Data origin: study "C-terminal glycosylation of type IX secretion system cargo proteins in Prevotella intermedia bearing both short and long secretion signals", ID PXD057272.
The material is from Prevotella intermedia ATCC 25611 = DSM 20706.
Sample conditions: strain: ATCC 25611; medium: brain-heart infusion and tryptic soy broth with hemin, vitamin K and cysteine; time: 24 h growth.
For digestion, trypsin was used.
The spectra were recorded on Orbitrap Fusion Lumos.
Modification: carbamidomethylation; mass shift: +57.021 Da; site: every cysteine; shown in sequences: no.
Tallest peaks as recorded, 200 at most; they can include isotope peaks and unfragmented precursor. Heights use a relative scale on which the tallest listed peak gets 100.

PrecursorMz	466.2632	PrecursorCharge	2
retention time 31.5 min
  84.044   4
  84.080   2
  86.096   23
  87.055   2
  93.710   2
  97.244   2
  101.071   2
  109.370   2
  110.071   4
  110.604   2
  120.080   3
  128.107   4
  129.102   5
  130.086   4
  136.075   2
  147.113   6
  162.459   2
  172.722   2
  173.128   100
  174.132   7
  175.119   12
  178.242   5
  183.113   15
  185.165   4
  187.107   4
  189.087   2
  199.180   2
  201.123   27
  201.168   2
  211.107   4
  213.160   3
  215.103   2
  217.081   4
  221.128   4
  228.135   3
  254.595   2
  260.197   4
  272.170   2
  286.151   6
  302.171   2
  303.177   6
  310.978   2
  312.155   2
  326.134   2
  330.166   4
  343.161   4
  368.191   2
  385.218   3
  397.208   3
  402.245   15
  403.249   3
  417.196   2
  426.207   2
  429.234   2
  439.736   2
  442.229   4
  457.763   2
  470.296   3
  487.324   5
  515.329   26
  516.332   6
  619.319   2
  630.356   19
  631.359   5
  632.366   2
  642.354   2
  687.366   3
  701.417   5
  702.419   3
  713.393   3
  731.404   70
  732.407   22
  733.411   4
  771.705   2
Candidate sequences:
#1 SITDIVQR (firm)
Calculated monoisotopic mass: 930.5134 Da; Share of listed intensity explained: 77%; Bonds covered: 6 of 7; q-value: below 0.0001; Measured neutral mass: 930.512 Da; Residues the ladder does not order: S1-I2
Peak assignments:
immonium Q-NH3	84.04
immonium L/I	86.10
immonium Q	101.07
a2	173.13
a2 iso1	174.13
y1	175.12
b2-H2O	183.11
int. IV-CO	185.17
int. TD-CO	189.09
b2	201.12
int. IV	213.16
int. TD	217.08
int. VQ	228.14
y2-NH3	286.15
b3	302.17
y2	303.18
int. ITD-H2O	312.16
int. ITD	330.17
y3-NH3	385.22
y3	402.25
y3 iso1	403.25
b4	417.20
int. TDIV	429.23
y4	515.33
y4 iso1	516.33
y5	630.36
y5 iso1	631.36
y5 iso2	632.37
y6-H2O	713.39
y6	731.40
y6 iso1	732.41
y6 iso2	733.41